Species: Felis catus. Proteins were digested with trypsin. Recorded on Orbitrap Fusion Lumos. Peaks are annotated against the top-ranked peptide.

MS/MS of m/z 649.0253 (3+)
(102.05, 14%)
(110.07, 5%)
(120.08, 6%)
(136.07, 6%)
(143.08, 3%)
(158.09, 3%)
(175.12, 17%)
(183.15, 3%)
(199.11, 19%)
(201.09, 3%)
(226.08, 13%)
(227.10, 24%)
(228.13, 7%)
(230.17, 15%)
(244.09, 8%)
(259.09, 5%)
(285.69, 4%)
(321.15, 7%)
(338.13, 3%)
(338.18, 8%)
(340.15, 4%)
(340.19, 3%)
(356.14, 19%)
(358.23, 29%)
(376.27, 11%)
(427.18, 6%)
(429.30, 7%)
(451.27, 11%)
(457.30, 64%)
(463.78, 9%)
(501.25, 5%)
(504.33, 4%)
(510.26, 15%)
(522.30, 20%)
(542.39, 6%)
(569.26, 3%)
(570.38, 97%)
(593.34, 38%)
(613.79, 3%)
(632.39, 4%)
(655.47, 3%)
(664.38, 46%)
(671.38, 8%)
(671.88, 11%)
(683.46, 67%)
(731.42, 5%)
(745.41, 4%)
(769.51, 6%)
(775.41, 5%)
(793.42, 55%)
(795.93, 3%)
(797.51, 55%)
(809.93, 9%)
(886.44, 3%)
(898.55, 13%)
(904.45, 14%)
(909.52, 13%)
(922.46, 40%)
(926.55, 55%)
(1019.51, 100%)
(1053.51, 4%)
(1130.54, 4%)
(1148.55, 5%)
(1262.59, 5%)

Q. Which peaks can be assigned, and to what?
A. y1 (175.12); y2 (338.18); y3 (451.27); y4 (522.30); y5 (593.34); y6 (664.38); y7 (793.42); y8 (922.46); y9 (1019.51); y9++ (510.26); y10 (1148.55); y11 (1262.59); b1 (358.23); b2 (457.30); b3 (570.38); b4 (683.46); b5 (797.51); b6 (926.55); y1-NH3 (158.09); y2-NH3 (321.15); y7-H2O (775.41); y8-H2O (904.45); y9-H2O++ (501.25); y10-H2O (1130.54); b6-NH3 (909.52); a2 (429.30); a3 (542.39); a4 (655.47); a5 (769.51); a6 (898.55); internal-AA (143.08); internal-EP-CO (199.11); internal-EA (201.09); internal-NE-H2O (226.08); internal-EP (227.10); internal-LN (228.13); internal-NE (244.09); internal-EE (259.09); internal-EPE-H2O (338.13); internal-EPE (356.14); internal-PEEA (427.18); internal-PEEAAA (569.26); imm E (102.05); imm Y (136.07); intact tag (230.17)

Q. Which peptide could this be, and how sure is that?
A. [TMT6plex]-QVLLNEPEEAAALYR
Probability: 0.99

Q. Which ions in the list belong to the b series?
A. b1, b2, b3, b4, b5 and b6.

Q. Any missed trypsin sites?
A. There are none.

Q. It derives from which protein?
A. Acylamino-acid-releasing enzyme (RNF123, A0ABI7ZM50), residues 29 to 43.